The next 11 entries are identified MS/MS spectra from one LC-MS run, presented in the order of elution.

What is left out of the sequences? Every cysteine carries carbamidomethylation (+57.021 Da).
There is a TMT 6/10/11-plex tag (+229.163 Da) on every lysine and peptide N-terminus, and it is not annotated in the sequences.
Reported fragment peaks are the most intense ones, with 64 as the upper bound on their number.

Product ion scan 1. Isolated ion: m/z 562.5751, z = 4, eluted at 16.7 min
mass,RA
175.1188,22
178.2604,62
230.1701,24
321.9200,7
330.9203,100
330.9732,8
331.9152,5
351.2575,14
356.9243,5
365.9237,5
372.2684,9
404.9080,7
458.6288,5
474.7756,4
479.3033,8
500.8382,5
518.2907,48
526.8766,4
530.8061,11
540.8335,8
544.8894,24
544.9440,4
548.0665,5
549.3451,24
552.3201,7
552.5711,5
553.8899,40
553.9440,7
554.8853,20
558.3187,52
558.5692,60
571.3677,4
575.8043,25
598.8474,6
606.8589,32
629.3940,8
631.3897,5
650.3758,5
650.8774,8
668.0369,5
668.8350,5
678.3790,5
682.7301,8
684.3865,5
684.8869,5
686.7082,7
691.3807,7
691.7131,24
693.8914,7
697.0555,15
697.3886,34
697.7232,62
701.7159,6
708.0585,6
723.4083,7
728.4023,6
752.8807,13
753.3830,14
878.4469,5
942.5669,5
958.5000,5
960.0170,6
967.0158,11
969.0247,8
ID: KRPAADDSSSQNKR
How sure: 0.99
Other candidates: none
Modifications: only the fixed ones; Calculated mass: 2246.2700 Da; Precursor error: +0.6 ppm; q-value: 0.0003; Neutral mass: 2246.271 Da; Residues whose order the peaks leave open: K1-R2, P3-A4, A5-D6, S10-K13
Ions assigned:
| m/z | ion |
|---|---|
| 558.5692 | p-NH3++++ isotope |
| 558.3187 | p-NH3++++ |
| 518.2907 | y7++ |
| 606.8589 | b7++ |
| 575.8043 | y8++ |
| 230.1701 | tag ion |
| 549.3451 | b6++ |
| 175.1188 | y1 |
| 753.3830 | y12++ isotope |
| 752.8807 | y12++ |
| 372.2684 | b2++ |
| 540.8335 | b6-NH3++ |
| 629.3940 | y3-NH3 |
| 404.9080 | b7+++ |
| 693.8914 | b9++ |
| 728.4023 | b10-H2O++ |
| 684.8869 | b9-H2O++ |
| 650.3758 | b8++ |
| 668.8350 | y10++ |
| 474.7756 | y6++ |

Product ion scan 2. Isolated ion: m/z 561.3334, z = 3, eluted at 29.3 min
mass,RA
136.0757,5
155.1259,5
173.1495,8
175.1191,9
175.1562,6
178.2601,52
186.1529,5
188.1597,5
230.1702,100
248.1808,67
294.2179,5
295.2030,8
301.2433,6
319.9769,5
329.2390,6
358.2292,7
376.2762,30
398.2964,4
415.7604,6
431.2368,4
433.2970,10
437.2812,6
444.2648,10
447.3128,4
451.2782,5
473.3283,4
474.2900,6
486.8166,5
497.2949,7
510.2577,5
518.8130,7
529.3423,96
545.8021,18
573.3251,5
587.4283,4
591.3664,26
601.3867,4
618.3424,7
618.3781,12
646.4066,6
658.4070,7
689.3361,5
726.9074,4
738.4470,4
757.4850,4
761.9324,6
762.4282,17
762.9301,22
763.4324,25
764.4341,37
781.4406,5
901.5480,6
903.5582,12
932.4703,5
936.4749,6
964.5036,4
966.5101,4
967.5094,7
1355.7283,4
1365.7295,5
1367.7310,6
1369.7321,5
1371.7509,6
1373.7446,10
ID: EKGGAYGGGAK
How sure: 0.85
Other candidates: anything else (0.15)
Modifications: only the fixed ones; Calculated mass: 1680.9768 Da; Precursor error: +1.0 ppm; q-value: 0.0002; Neutral mass: 1680.978 Da; Residues whose order the peaks leave open: E1-G4
Ions assigned:
| m/z | ion |
|---|---|
| 230.1702 | tag ion |
| 376.2762 | y1 |
| 618.3781 | y5 |
| 618.3424 | b9++ |
| 901.5480 | b5 |
| 415.7604 | b4++ |
| 781.4406 | y6 |
| 451.2782 | b5++ |
| 136.0757 | imm Y |
| 447.3128 | y2 |

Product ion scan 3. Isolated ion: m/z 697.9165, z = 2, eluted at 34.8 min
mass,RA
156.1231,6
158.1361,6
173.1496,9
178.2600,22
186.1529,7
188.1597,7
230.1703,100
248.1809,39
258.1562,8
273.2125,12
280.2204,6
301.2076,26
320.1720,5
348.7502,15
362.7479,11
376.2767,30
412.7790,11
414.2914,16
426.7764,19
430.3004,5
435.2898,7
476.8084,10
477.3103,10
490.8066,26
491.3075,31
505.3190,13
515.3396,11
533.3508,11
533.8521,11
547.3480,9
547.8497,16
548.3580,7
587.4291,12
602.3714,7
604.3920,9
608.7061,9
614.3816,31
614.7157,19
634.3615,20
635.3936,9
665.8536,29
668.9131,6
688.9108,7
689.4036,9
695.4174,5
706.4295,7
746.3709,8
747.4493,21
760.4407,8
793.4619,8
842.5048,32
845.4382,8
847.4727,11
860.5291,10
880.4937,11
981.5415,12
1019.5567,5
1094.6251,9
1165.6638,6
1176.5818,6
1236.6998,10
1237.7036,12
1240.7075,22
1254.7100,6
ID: ALTSSASATK
How sure: 0.99
Other candidates: none
Modifications: only the fixed ones; Calculated mass: 1393.8182 Da; Precursor error: +0.1 ppm; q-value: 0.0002; Neutral mass: 1393.818 Da; Residues whose order the peaks leave open: A8-T9
Ions assigned:
| m/z | ion |
|---|---|
| 230.1703 | tag ion |
| 376.2767 | y1 |
| 301.2076 | b1 |
| 414.2914 | b2 |
| 981.5415 | y8 |
| 273.2125 | a1 |
| 515.3396 | b3 |
| 880.4937 | y7 |
| 847.4727 | b7 |
| 635.3936 | y4 |
| 689.4036 | b5 |
| 1094.6251 | y9 |
| 793.4619 | y6 |
| 760.4407 | b6 |
| 548.3580 | y3 |
| 602.3714 | b4 |
| 706.4295 | y5 |
| 688.9108 | p-H2O++ |
| 1019.5567 | b9 |

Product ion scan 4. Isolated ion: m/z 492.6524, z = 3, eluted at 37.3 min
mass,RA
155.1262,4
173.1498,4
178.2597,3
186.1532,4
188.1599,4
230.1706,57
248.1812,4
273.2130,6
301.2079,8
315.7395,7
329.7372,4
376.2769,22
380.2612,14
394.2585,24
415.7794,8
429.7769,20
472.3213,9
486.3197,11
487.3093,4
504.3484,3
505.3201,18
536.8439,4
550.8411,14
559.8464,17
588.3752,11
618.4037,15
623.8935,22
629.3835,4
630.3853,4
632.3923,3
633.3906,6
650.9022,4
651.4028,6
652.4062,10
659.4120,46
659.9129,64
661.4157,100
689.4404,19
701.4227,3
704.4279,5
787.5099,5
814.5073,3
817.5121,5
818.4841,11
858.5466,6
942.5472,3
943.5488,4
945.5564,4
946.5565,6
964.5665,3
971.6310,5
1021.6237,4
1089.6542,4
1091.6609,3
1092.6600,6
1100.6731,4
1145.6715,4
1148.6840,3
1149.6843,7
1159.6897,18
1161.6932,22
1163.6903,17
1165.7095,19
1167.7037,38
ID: AKEALEK
How sure: 0.99
Other candidates: none
Modifications: only the fixed ones; Calculated mass: 1474.9328 Da; Precursor error: +1.8 ppm; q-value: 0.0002; Neutral mass: 1474.935 Da; Residues whose order the peaks leave open: none
Ions assigned:
| m/z | ion |
|---|---|
| 230.1706 | tag ion |
| 394.2585 | b3++ |
| 376.2769 | y1 |
| 429.7769 | b4++ |
| 689.4404 | y4 |
| 505.3201 | y2 |
| 618.4037 | y3 |
| 550.8411 | b6++ |
| 486.3197 | b5++ |
| 818.4841 | y5 |
| 588.3752 | y6++ |
| 301.2079 | b1 |
| 273.2130 | a1 |
| 858.5466 | b4 |
| 787.5099 | b3 |
| 971.6310 | b5 |
| 329.7372 | b2++ |
| 1100.6731 | b6 |
| 487.3093 | y2-H2O |

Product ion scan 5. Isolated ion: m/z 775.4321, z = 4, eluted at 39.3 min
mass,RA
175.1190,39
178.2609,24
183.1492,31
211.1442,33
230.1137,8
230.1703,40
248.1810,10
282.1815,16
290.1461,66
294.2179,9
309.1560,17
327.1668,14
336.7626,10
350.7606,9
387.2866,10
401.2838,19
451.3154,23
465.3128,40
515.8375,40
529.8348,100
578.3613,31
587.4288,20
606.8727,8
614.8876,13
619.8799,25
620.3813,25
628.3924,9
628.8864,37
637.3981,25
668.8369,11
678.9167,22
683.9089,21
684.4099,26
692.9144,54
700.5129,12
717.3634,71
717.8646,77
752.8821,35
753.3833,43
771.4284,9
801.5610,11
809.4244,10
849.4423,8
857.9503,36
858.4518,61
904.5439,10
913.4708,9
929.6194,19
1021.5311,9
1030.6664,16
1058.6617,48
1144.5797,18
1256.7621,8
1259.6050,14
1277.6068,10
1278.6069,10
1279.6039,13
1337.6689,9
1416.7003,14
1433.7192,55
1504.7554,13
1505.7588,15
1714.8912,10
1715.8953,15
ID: KLTQEPTQPLAPSGSNTQKDDR
How sure: 0.99
Other candidates: none
Modifications: only the fixed ones; Calculated mass: 3097.6976 Da; Precursor error: +0.5 ppm; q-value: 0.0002; Neutral mass: 3097.699 Da; Residues whose order the peaks leave open: S13-D20
Ions assigned:
| m/z | ion |
|---|---|
| 529.8348 | b5++ |
| 717.8646 | y11++ isotope |
| 717.3634 | y11++ |
| 290.1461 | y2 |
| 858.4518 | y14++ isotope |
| 1433.7192 | y11 |
| 692.9144 | b8++ |
| 1058.6617 | b5 |
| 753.3833 | y12++ isotope |
| 230.1703 | tag ion |
| 465.3128 | b4++ |
| 175.1190 | y1 |
| 628.8864 | b7++ |
| 857.9503 | y14++ |
| 752.8821 | y12++ |
| 211.1442 | int(PL) |
| 578.3613 | b6++ |
| 183.1492 | int(PL-CO) |
| 684.4099 | b8-H2O++ isotope |
| 620.3813 | b7-H2O++ isotope |
| 619.8799 | b7-H2O++ |
| 683.9089 | b8-H2O++ |
| 587.4288 | b1 |
| 401.2838 | b3++ |
| 929.6194 | b4 |
| 309.1560 | int(PTQ-H2O) |
| 1030.6664 | a5 |
| 282.1815 | int(PLA) |
| 1505.7588 | y12 isotope |
| 1715.8953 | y14 isotope |
| 327.1668 | int(PTQ) |
| 1416.7003 | y11-NH3 |
| 1504.7554 | y12 |
| 700.5129 | b2 |
| 801.5610 | b3 |
| 668.8369 | y10++ |
| 809.4244 | y13++ |
| 1714.8912 | y14 |
| 350.7606 | b2++ |
| 913.4708 | y15-NH3++ |
| 294.2179 | b1++ |
| 849.4423 | y14-NH3++ |
| 230.1137 | int(TQ) |
| 1256.7621 | b7 |

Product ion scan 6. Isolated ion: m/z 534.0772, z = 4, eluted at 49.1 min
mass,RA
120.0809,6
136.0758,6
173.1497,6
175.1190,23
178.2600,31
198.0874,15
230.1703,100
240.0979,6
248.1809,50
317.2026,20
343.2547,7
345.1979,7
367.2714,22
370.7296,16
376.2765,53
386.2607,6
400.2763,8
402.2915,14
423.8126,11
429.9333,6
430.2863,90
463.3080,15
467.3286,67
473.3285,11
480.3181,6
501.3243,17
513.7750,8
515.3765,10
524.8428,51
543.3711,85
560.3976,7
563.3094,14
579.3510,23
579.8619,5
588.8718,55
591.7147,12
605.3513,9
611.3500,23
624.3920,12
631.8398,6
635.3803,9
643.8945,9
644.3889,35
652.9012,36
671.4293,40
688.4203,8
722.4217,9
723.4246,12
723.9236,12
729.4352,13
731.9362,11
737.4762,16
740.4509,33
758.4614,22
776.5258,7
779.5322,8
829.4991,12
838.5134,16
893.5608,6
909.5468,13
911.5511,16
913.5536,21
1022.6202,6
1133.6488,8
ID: SIIQSAQQDSIKK
How sure: 0.99
Other candidates: none
Modifications: only the fixed ones; Calculated mass: 2132.2774 Da; Precursor error: +1.1 ppm; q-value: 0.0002; Neutral mass: 2132.280 Da; Residues whose order the peaks leave open: none
Ions assigned:
| m/z | ion |
|---|---|
| 230.1703 | tag ion |
| 430.2863 | b2 |
| 543.3711 | b3 |
| 467.3286 | y4++ |
| 588.8718 | y6++ |
| 376.2765 | y1 |
| 524.8428 | y5++ |
| 671.4293 | b4 |
| 652.9012 | y7++ |
| 644.3889 | y7-NH3++ |
| 740.4509 | b5-H2O |
| 758.4614 | b5 |
| 367.2714 | y2++ |
| 317.2026 | b1 |
| 402.2915 | a2 |
| 723.9236 | y9-NH3++ isotope |
| 829.4991 | b6 |
| 723.4246 | y9-NH3++ |
| 731.9362 | y9++ |
| 423.8126 | y3++ |
| 515.3765 | a3 |
| 643.8945 | y7-H2O++ |
| 688.4203 | y8++ |
| 579.8619 | y6-H2O++ |

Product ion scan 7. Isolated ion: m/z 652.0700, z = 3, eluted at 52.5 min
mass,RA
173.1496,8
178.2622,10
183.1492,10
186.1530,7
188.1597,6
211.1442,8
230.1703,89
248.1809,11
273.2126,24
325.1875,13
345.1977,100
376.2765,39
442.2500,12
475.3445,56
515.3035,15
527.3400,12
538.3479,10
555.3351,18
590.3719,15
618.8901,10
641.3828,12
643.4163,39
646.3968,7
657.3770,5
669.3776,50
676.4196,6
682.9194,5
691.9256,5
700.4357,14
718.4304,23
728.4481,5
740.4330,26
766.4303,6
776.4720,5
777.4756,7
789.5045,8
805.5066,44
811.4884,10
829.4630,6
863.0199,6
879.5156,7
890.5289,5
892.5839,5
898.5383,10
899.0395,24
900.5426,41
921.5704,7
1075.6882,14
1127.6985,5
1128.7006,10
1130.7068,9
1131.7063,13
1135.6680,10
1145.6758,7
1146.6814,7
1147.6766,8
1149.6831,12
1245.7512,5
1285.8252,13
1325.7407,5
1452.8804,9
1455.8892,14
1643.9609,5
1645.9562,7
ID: DPLNPIKQDVK
How sure: 0.99
Other candidates: none
Modifications: only the fixed ones; Calculated mass: 1953.1867 Da; Precursor error: +0.7 ppm; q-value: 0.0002; Neutral mass: 1953.188 Da; Residues whose order the peaks leave open: none
Ions assigned:
| m/z | ion |
|---|---|
| 345.1977 | b1 |
| 230.1703 | tag ion |
| 475.3445 | y2 |
| 669.3776 | b4 |
| 805.5066 | y10++ |
| 376.2765 | y1 |
| 643.4163 | y7++ |
| 740.4330 | b9++ |
| 718.4304 | y4 |
| 555.3351 | b3 |
| 590.3719 | y3 |
| 1075.6882 | y5 |
| 700.4357 | y8++ |
| 325.1875 | int(PLN) |
| 1285.8252 | y7 |
| 641.3828 | a4 |
| 442.2500 | b2 |
| 527.3400 | a3 |
| 811.4884 | int(PIKQD) |
| 538.3479 | y5++ |
| 618.8901 | b7++ |
| 183.1492 | int(PL-CO) |
| 211.1442 | int(PL) |
| 646.3968 | p-NH3+++ |
| 879.5156 | b6 |
| 766.4303 | b5 |
| 691.9256 | y8-NH3++ |
| 892.5839 | int(PLNPIK) |
| 682.9194 | b8++ |
Looks chimeric with: GLDISNVK, charge 2, m/z 652.40; its peaks: b3 515.3035, y4 676.4196, y5 789.5045, b6 829.4630

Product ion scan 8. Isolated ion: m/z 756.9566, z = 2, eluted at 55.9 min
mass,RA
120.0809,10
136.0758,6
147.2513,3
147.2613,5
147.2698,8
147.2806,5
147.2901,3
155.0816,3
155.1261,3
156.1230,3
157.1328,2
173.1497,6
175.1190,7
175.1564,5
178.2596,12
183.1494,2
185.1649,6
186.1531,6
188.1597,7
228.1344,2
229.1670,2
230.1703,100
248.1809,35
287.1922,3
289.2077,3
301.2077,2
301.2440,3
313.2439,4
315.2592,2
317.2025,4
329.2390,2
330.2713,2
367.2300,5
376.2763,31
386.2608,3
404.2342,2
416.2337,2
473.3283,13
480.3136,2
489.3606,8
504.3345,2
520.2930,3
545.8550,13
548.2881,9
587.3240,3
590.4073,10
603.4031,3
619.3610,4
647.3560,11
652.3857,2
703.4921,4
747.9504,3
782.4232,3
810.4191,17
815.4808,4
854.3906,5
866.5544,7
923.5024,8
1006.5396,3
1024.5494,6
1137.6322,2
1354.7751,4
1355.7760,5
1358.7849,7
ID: SSGSVYITLK
How sure: 0.99
Other candidates: none
Modifications: only the fixed ones; Calculated mass: 1511.8965 Da; Precursor error: +1.4 ppm; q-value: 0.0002; Neutral mass: 1511.899 Da; Residues whose order the peaks leave open: G3-S4
Ions assigned:
| m/z | ion |
|---|---|
| 230.1703 | tag ion |
| 376.2763 | y1 |
| 810.4191 | b6 |
| 647.3560 | b5 |
| 590.4073 | y3 |
| 548.2881 | b4 |
| 923.5024 | b7 |
| 489.3606 | y2 |
| 866.5544 | y5 |
| 1024.5494 | b8 |
| 136.0758 | imm Y |
| 703.4921 | y4 |
| 619.3610 | a5 |
| 317.2025 | b1 |
| 782.4232 | a6 |
| 747.9504 | p-H2O++ |
| 520.2930 | a4 |
| 1006.5396 | b8-H2O |
| 289.2077 | a1 |
| 404.2342 | b2 |
| 1137.6322 | b9 |

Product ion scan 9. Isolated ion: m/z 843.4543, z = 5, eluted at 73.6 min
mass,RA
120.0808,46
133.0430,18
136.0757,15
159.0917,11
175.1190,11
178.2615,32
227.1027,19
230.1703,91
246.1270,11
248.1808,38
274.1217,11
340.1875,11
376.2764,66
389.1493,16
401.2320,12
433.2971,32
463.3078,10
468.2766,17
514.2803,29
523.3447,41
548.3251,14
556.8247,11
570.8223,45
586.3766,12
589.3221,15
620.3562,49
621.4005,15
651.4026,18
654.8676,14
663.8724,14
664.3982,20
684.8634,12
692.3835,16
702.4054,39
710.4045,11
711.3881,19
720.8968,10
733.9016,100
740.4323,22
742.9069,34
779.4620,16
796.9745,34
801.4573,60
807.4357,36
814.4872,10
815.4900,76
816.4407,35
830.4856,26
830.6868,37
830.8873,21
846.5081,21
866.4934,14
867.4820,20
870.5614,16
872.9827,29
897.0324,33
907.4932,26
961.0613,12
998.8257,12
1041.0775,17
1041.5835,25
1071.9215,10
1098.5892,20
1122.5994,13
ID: THPVHPELVSGTFLCLDCQTVIKDVEQQFK
How sure: 0.99
Other candidates: none
Modifications: only the fixed ones; Calculated mass: 4212.2320 Da; Precursor error: +0.7 ppm; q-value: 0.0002; Neutral mass: 4212.235 Da; Residues whose order the peaks leave open: T1-H2, P3-V4, P6-E7, C15-L16, D24-E26
Ions assigned:
| m/z | ion |
|---|---|
| 733.9016 | b12-H2O++ |
| 230.1703 | tag ion |
| 376.2764 | y1 |
| 801.4573 | b5 |
| 620.3562 | b9++ |
| 120.0808 | imm F |
| 570.8223 | b8++ |
| 523.3447 | y2 |
| 807.4357 | b13-H2O++ |
| 816.4407 | b13++ |
| 796.9745 | y9++ |
| 742.9069 | b12++ |
| 897.0324 | y11++ |
| 514.2803 | b7++ |
| 872.9827 | b14++ |
| 1041.5835 | y13++ isotope |
| 740.4323 | y8++ |
| 846.5081 | y10++ |
| 664.3982 | b4 |
| 1098.5892 | y14++ |
| 227.1027 | int(PE) |
| 651.4026 | y3 |
| 133.0430 | imm C(cam) |
| 468.2766 | b2 |
| 1041.0775 | y13++ |
| 692.3835 | b11++ |
| 779.4620 | y4 |
| 389.1493 | int(CLD) |
| 663.8724 | b10++ |
| 654.8676 | b10-H2O++ |
| 1122.5994 | y7 |
| 961.0613 | y12++ |
| 586.3766 | int(IKD) |
| 401.2320 | b5++ |
| 274.1217 | int(LC) |
| 246.1270 | int(LC-CO) |
| 340.1875 | int(PEL) |

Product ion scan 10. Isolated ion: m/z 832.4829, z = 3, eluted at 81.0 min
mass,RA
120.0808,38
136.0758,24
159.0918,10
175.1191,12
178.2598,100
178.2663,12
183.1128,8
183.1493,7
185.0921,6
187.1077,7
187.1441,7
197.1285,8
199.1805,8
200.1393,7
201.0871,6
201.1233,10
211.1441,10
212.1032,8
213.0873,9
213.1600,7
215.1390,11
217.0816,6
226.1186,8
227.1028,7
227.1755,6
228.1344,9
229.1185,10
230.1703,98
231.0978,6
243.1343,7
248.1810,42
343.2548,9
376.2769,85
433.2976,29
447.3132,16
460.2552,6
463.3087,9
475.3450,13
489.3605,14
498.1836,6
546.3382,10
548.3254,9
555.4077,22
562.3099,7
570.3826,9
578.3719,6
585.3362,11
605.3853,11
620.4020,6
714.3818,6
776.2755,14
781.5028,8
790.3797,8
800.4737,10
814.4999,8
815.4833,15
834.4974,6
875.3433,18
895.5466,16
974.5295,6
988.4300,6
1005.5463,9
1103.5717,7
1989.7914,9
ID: VLLPEGGITAIVEFLEPLEAR
How sure: 0.90
Other candidates: none
Modifications: only the fixed ones; Calculated mass: 2494.4250 Da; Precursor error: +0.8 ppm; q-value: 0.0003; Neutral mass: 2494.427 Da; Residues whose order the peaks leave open: V1-L3, P4-E5, I8-V12, F14-L15, P17-A20
Ions assigned:
| m/z | ion |
|---|---|
| 230.1703 | tag ion |
| 120.0808 | imm F |
| 555.4077 | b3 |
| 895.5466 | b7 |
| 175.1191 | y1 |
| 585.3362 | y5 |
| 781.5028 | b5 |
| 1103.5717 | y9 |
| 974.5295 | y8 |
| 714.3818 | y6 |

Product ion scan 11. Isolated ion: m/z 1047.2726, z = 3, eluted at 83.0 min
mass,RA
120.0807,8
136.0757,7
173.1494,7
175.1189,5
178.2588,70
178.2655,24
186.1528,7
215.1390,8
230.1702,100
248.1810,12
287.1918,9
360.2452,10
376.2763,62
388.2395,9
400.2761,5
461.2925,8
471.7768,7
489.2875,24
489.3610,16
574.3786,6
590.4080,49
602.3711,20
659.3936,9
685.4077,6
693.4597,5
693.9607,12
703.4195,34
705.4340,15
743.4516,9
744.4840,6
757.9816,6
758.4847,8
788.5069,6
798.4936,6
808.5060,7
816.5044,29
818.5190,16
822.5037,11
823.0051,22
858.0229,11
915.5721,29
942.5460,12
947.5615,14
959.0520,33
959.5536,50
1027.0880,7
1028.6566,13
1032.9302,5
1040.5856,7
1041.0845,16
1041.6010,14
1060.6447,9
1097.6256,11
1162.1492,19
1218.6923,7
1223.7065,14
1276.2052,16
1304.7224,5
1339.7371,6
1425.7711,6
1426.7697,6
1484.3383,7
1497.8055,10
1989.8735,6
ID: GTTITLVLKEEASDYLELDTIK
How sure: 0.99
Other candidates: none
Modifications: only the fixed ones; Calculated mass: 3138.7884 Da; Precursor error: +2.4 ppm; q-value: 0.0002; Neutral mass: 3138.796 Da; Residues whose order the peaks leave open: S13-D14
Ions assigned:
| m/z | ion |
|---|---|
| 230.1702 | tag ion |
| 376.2763 | y1 |
| 959.5536 | b14++ isotope |
| 590.4080 | y3 |
| 703.4195 | b5 |
| 959.0520 | b14++ |
| 816.5044 | b6 |
| 915.5721 | b7 |
| 489.2875 | b3 |
| 823.0051 | b11++ isotope |
| 602.3711 | b4 |
| 489.3610 | y2 |
| 1041.0845 | b15++ isotope |
| 818.5190 | y5 |
| 705.4340 | y4 |
| 947.5615 | y6 |
| 1223.7065 | y8 |
| 1041.6010 | p-NH3+++ |
| 1028.6566 | b8 |
| 822.5037 | b11++ |
| 858.0229 | b12++ |
| 360.2452 | a2 |
| 388.2395 | b2 |
| 1060.6447 | y7 |
| 287.1918 | b1 |
| 461.2925 | a3 |
| 758.4847 | b10++ isotope |
| 215.1390 | int(TI) |
| 1040.5856 | b15++ |
| 136.0757 | imm Y |
| 1426.7697 | y10 isotope |
| 1425.7711 | y10 |
| 798.4936 | b6-H2O |
| 788.5069 | a6 |
| 574.3786 | a4 |
| 685.4077 | b5-H2O |
| 757.9816 | b10++ |
| 693.4597 | b9++ |

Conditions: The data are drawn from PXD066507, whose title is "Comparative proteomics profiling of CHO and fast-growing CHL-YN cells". Sample species: Cricetulus griseus. Sample conditions: tmt channels: CHO-K1-IgG cells, CHL-YN-IgG cells, lung tissue (triplicates); fraction: 12. The enzyme used for digestion was trypsin. Acquisition details: instrument Orbitrap Fusion Lumos, fragmentation HCD.